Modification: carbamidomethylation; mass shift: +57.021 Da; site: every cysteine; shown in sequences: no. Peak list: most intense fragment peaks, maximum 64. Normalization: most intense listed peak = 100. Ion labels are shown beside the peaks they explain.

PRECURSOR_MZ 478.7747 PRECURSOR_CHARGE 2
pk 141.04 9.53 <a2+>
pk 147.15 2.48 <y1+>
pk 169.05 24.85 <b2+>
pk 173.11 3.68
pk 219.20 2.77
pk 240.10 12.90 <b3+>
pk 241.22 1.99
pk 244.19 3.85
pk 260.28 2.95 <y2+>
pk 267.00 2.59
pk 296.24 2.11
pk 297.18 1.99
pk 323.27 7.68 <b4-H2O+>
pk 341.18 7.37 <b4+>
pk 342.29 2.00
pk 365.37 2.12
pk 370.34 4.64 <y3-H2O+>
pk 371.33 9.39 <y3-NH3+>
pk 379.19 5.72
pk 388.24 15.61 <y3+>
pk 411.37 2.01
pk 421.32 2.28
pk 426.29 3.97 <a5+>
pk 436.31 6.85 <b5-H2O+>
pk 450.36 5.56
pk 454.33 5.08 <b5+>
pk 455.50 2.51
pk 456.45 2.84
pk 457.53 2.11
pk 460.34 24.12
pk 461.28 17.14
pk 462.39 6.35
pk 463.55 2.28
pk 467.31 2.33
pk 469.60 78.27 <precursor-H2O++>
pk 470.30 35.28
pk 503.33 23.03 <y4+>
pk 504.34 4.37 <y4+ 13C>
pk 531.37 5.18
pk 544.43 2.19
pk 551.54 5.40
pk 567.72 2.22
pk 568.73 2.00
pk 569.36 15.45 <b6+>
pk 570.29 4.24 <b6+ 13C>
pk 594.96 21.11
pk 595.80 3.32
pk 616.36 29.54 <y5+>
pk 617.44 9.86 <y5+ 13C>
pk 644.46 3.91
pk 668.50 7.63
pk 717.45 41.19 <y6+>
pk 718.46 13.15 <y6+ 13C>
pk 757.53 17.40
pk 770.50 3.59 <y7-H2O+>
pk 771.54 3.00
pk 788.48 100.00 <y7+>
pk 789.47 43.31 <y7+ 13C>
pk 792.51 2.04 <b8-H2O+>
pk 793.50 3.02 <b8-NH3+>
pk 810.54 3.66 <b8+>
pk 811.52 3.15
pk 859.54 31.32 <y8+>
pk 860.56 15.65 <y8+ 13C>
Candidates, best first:
1) PAATIDQLK - 99%
PTMs: none | Cleavages seen: 8 of 8 | Species: Mycobacterium tuberculosis | Precursor neutral mass: 955.535 Da | Cleavage: one end was not made by the enzyme | Residues the ladder does not order: none

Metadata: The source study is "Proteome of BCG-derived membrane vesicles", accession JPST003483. The biological source of the sample is Mycobacterium tuberculosis variant bovis BCG. Sample conditions: strain: BCG; material: membrane vesicles; extract: SDS-PAGE in-gel tryptic digest. enzyme=trypsin. Instrument used: LTQ Orbitrap Velos Pro. Fragment masses are of low resolution, good to about 0.5 m/z.